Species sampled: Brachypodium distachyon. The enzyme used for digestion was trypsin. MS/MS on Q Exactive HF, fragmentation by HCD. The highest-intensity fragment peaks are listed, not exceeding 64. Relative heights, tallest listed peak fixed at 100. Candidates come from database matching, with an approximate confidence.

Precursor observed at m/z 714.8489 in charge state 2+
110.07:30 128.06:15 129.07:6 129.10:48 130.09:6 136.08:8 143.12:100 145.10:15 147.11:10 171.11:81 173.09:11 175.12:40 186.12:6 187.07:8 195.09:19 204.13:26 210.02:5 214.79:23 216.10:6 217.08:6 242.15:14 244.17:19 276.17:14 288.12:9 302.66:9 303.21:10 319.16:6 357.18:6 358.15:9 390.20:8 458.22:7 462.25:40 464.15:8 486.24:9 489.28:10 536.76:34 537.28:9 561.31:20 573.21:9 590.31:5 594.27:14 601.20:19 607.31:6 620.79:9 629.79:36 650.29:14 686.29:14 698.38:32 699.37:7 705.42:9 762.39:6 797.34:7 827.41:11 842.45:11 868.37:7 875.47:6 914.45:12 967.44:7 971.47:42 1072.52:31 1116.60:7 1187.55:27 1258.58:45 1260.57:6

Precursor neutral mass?
From (m/z − 1.00728) × 2 we get 1427.683 Da.

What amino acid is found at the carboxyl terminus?
R = arginine.

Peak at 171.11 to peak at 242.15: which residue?
It works out to 71.04, which fits alanine (A) (residue mass 71.04).

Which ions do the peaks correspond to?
[(110.07, "imm(H)"), (143.12, "a2"), (171.11, "b2"), (175.12, "y1"), (187.07, "int AD"), (217.08, "int DT"), (242.15, "b3"), (276.17, "y2"), (288.12, "int ADT"), (357.18, "b4"), (458.22, "b5"), (462.25, "y3"), (486.24, "y8²⁺"), (536.76, "y9²⁺"), (561.31, "y4"), (594.27, "y10²⁺"), (620.79, "y11-H2O²⁺"), (629.79, "y11²⁺"), (698.38, "y5"), (827.41, "y6"), (868.37, "b9"), (914.45, "y7"), (967.44, "b10"), (971.47, "y8"), (1072.52, "y9"), (1187.55, "y10"), (1258.58, "y11")]

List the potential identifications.
AVADTGSEHVWTR, probability 0.99

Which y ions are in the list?
y1, y2, y3, y4, y5, y6, y7, y8, y9, y10 and y11.

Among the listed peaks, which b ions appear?
b2, b3, b4, b5, b9 and b10.